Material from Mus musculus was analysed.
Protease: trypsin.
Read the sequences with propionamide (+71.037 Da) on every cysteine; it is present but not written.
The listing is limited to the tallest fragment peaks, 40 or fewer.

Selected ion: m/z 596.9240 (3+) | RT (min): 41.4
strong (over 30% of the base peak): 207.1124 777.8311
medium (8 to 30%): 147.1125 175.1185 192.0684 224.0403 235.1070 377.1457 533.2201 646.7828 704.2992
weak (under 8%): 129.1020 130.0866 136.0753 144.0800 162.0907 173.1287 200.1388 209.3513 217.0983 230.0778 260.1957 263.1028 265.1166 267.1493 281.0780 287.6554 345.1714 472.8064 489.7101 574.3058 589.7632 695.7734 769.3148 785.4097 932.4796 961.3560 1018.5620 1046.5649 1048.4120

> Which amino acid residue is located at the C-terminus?
R (arginine).

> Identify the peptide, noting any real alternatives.
1) SFFDNISCDDNRER, firm

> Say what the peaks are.
y1 (175.12); y4 (574.31); y4(2+) (287.66); y5(2+) (345.17); y7(2+) (489.71); y8(2+) (533.22); y9(2+) (589.76); y10(2+) (646.78); y11(2+) (704.30); y12(2+) (777.83); b2 (235.11); y8-NH3 (1048.41); y12-NH3(2+) (769.31); b2-H2O (217.10); a2 (207.11); internal-DN (230.08); internal-FD (263.10); internal-FDN (377.15)